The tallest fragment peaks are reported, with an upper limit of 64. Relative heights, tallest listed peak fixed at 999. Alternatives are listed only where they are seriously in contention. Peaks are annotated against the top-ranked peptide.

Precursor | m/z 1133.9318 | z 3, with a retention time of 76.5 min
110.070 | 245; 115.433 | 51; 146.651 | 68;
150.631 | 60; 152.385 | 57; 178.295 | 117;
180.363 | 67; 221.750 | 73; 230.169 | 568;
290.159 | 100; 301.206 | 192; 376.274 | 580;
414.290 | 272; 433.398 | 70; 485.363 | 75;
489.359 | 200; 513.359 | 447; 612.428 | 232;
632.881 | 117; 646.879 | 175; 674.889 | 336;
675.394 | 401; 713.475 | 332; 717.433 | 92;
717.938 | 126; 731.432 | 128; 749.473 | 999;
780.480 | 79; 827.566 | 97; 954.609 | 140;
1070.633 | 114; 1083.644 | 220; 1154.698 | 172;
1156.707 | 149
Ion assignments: 376.274 = y1 +K(+229.16); 489.359 = y2 +I; 749.473 = y4 +PY; 301.206 = b1 +(+229.16)-A; 414.290 = b2 +L; 513.359 = b3 +V; 612.428 = b4 +V; 713.475 = b5 +T; 954.609 = b7 +IQ; 1083.644 = b8 +E; 1154.698 = b9 +A; 674.889 = b11²⁺ +HG; 731.432 = b12²⁺ +L; 485.363 = a3; 110.070 = imm. H; 230.169 = tag ion; 675.394 = b11²⁺+i
Proposed sequence: (+229.16)-ALVVTIQEAHGLPVM(+15.99)DDQTQGSDPYIK(+229.16), 0.99
Modified residues: a TMT 6/10/11-plex tag on the N-terminus, oxidation on M15 and a TMT 6/10/11-plex tag on K27; Calculated mass: 3398.7798 Da; Mass error: -1.8 ppm; Backbone bonds with an ion: 13 of 26; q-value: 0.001; Residues the ladder does not order: I6-Q7, H10-G11, P13-D23, P24-Y25

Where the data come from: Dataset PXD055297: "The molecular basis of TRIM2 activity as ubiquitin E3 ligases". Organisms in this study: Homo sapiens and Mus musculus. The sample: method: TMT isobaric labelling, high pH reversed-phase fractionation, nanoLC-MS/MS DDA; fraction: fraction 3. Enzymatic digestion was performed using trypsin. The technique used to fragment the peptides was HCD.